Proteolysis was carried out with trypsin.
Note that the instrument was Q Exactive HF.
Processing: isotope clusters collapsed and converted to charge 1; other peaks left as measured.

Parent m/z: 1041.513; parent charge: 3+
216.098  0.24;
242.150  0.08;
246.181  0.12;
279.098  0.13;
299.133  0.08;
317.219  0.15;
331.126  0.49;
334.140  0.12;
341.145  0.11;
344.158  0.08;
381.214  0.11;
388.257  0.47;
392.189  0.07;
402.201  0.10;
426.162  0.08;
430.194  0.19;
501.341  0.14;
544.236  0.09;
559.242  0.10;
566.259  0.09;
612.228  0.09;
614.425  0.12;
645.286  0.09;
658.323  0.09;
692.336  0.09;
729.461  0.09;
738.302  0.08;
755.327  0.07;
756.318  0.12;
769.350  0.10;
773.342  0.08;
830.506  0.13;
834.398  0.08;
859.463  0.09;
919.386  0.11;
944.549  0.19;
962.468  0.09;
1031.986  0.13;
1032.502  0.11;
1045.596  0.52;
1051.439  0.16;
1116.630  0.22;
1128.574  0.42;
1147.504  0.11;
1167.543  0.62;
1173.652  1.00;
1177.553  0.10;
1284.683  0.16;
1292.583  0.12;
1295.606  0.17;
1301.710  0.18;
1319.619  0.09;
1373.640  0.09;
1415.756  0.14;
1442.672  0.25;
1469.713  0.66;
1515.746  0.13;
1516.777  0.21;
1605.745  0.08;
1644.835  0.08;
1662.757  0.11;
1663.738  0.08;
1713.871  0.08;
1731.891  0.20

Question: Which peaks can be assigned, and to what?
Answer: 1173.652 y12; 1045.596 y10; 331.126 b3; 388.257 y4; 216.098 b2; 1116.630 y11; 1731.891 y18; 430.194 b4; 944.549 y9; 1301.710 y13; 1284.683 y13-NH3; 1051.439 b9; 317.219 y3; 501.341 y5; 1415.756 y14; 830.506 y8; 279.098 int(YD); 614.425 y6; 756.318 b7-NH3; 246.181 y2; 1292.583 b11; 1147.504 b10-NH3; 919.386 b8-NH3; 402.201 a4; 645.286 b6; 1373.640 b12-H2O; 544.236 b5; 729.461 y7; 1713.871 y18-H2O; 242.150 int(LQ); 773.342 b7; 344.158 int(NTQ); 755.327 b7-H2O

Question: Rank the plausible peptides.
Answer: TNDVNTQYDLQVSGATNQGATNTDLIAAVK 99%

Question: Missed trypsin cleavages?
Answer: Count: 0.

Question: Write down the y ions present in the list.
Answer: y2, y3, y4, y5, y6, y7, y8, y9, y10, y11, y12, y13, y14 and y18.